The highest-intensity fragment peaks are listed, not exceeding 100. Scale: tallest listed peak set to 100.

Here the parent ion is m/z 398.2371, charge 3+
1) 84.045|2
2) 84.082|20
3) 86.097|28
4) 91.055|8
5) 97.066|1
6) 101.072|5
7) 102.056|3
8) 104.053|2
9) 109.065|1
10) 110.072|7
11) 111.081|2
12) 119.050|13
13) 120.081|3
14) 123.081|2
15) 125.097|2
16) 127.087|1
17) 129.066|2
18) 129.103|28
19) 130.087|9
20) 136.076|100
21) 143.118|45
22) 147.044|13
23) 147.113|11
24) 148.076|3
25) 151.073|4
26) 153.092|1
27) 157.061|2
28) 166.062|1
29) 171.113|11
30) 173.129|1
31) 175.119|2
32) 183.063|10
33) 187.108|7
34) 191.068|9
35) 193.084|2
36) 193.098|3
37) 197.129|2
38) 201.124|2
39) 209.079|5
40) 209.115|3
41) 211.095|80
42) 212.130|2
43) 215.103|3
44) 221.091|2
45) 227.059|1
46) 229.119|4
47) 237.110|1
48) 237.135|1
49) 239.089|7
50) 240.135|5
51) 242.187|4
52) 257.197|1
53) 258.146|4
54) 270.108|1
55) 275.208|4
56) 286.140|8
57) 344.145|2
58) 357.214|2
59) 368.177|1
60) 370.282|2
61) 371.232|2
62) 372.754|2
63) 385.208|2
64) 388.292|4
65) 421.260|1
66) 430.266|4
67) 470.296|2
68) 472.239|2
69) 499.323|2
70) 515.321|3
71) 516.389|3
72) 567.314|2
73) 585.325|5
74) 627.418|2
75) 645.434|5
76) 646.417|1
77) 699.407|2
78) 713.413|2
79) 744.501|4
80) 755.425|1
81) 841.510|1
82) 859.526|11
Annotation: 136.076 [immonium Y] | 86.097 [immonium L/I] | 129.103 [y1-H2O] | 84.082 [immonium K-NH3] | 859.526 [y7] | 147.113 [y1] | 130.087 [y1-NH3] | 286.140 [GID internal] | 645.434 [y5] | 430.266 [y7(2+)] | 744.501 [y6] | 275.208 [y2] | 388.292 [y3] | 102.056 [immonium E] | 515.321 [y9(2+)] | 193.098 [a2] | 516.389 [y4] | 84.045 [immonium E-H2O] | 371.232 [EKL internal] | 221.091 [b2] | 627.418 [y5-H2O] | 372.754 [y6(2+)] | 472.239 [DVEK internal] | 344.145 [DVE internal] | 370.282 [y3-H2O] | 499.323 [EKLK internal] | 470.296 [VEKL internal] | 357.214 [VEK internal] | 385.208 [GIDV internal] | 841.510 [y7-H2O] | 421.260 [y7-H2O(2+)] | 257.197 [y2-H2O]
Top hit: YGIDVEKLKK (confident)
Mods: none; Error: +2.6 ppm; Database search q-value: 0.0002; Source protein: LysM domain-containing protein (NITMOv2_2298, A0A0K2GCW8); Residues: 189-198; Taxon: Nitrospira moscoviensis; Order not fixed by the main ion series: none

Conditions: The origin of the sample is Nitrospira moscoviensis. The sample: strain: M-1; genome: NZ_CP011801.1; material: cells; medium: NOB mineral salts medium with nitrite; setting: membrane bioreactor, steady state; extract: membrane protein fraction (DDM solubilised). The digestion used trypsin. Which instrument? Q Exactive.